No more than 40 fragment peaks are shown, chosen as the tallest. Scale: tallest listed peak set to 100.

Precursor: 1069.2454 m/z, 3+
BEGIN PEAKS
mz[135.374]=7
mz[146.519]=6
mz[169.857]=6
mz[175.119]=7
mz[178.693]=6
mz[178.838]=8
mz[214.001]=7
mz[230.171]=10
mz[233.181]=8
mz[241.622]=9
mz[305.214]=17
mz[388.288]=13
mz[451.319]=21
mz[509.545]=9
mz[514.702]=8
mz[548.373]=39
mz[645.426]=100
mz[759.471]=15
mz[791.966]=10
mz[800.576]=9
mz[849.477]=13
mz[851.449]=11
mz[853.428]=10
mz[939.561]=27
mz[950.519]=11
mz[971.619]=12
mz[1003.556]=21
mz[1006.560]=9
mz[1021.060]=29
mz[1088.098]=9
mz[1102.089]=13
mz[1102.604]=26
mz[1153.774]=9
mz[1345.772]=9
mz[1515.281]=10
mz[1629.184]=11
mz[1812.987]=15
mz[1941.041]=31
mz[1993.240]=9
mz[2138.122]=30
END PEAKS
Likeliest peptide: [TMTpro]-TEGGTTVTVK[TMTpro]DDQVYPM[Oxidation]NPPK[TMTpro]
How sure: 0.99
Mods: a TMTpro tag on the N-terminus, a TMTpro tag on K10, oxidation on M17 and a TMTpro tag on K21; Matched intensity: 59%; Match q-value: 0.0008; Order not fixed by the main ion series: T1-T6, T8-K10, V14-Y15, P16-M17
Fragment assignments: 451.319: y1, 548.373: y2, 645.426: y3, 759.471: y4, 1003.556: y6, 851.449: b6, 950.519: b7, 791.966: b10(2+), 849.477: b11(2+), 1812.987: b12, 1941.041: b13, 1102.089: b15(2+), 939.561: y6-CH4SO, 2138.122: y13-NH3, 305.214: whole tag

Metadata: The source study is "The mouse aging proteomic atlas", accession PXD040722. Species of origin: Mus musculus. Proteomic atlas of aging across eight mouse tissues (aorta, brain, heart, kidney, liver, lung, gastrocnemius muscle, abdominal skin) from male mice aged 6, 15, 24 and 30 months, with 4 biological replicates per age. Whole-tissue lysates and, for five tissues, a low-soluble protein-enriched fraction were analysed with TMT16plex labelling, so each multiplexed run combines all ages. Sample conditions: strain: C57BL/6J; genotype: wild type; mixed in run: ages 6, 15, 24 and 30 months. Digest: trypsin. For these measurements the instrument was Orbitrap Fusion Lumos.